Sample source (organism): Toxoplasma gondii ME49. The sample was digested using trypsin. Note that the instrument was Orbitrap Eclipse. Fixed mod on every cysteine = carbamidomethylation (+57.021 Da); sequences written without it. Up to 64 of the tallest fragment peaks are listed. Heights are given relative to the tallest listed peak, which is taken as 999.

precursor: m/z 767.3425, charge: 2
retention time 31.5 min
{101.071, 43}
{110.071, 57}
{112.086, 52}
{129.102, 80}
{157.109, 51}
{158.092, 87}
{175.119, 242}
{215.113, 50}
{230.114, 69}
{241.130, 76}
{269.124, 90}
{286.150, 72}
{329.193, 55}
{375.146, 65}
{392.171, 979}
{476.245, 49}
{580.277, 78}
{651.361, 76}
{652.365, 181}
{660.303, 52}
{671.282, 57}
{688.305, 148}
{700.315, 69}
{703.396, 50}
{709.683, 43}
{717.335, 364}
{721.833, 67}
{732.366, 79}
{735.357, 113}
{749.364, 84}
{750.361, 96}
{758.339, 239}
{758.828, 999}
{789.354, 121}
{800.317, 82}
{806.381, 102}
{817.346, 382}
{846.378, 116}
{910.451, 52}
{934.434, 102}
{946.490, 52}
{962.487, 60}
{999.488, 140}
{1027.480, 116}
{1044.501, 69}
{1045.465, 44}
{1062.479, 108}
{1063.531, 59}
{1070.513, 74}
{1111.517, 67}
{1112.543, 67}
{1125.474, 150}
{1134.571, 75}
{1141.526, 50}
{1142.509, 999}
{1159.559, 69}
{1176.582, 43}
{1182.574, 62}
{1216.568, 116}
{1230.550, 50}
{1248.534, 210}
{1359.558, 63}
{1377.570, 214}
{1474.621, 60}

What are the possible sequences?
REWSEEPIDCGR
Confidence: 0.99

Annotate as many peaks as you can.
  175.12 y1 +R
  392.17 y3 +CG
  717.34 y6 +PID
  846.38 y7 +E
  1248.53 y10 +WSE
  1377.57 y11 +E
  286.15 b2 +RE
  688.31 b5 +WSE
  817.35 b6 +E
  1027.48 b8 +PI
  1142.51 b9 +D
  1359.56 b11 +CG
  157.11 y1-H2O
  158.09 y1-NH3
  215.11 y2-NH3
  375.15 y3-NH3
  700.32 y6-NH3
  269.12 b2-NH3
  671.28 b5-NH3
  800.32 b6-NH3
  1125.47 b9-NH3
  789.35 a6
  999.49 a8
  758.34 prec-H2O 2+
  758.83 prec-NH3 2+
  112.09 imm(R-NH3)